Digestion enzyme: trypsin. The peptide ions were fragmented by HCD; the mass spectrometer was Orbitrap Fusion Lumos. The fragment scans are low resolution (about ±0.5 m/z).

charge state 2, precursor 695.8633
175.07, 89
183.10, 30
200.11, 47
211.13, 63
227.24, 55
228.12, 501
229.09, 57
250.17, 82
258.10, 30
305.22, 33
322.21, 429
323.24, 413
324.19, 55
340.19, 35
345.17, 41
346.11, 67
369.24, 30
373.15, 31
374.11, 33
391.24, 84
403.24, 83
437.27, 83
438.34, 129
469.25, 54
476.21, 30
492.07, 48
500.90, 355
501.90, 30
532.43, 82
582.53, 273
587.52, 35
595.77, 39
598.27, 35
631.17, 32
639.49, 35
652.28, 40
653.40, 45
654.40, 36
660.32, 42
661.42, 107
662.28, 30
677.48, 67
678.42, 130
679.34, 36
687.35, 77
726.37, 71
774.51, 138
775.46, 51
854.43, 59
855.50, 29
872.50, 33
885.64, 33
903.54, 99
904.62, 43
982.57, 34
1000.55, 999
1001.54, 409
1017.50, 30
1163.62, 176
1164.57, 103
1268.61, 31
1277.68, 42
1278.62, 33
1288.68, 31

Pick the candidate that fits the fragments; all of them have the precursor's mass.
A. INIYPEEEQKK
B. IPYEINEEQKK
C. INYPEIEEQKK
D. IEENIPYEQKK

INYPEIEEQKK, candidate C. Count the b and y ions that match: 8 for A, 9 for B, 13 for C and 4 for D.

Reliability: 99%
Ion assignments: {"y3": 403.24, "y4": 532.43, "y5": 661.42, "y6": 774.51, "y7": 903.54, "y8": 1000.55, "y8++": 500.90, "y9": 1163.62, "y9++": 582.53, "y10": 1277.68, "y10++": 639.49, "b2": 228.12, "b3": 391.24, "y5-H2O++": 322.21, "y8-H2O": 982.57, "b2-NH3": 211.13, "b3-H2O": 373.15, "b3-NH3": 374.11, "a2": 200.11, "y5 isotope": 662.28, "y6 isotope": 775.46, "y7 isotope": 904.62, "y8 isotope": 1001.54, "y9 isotope": 1164.57, "y10 isotope": 1278.62}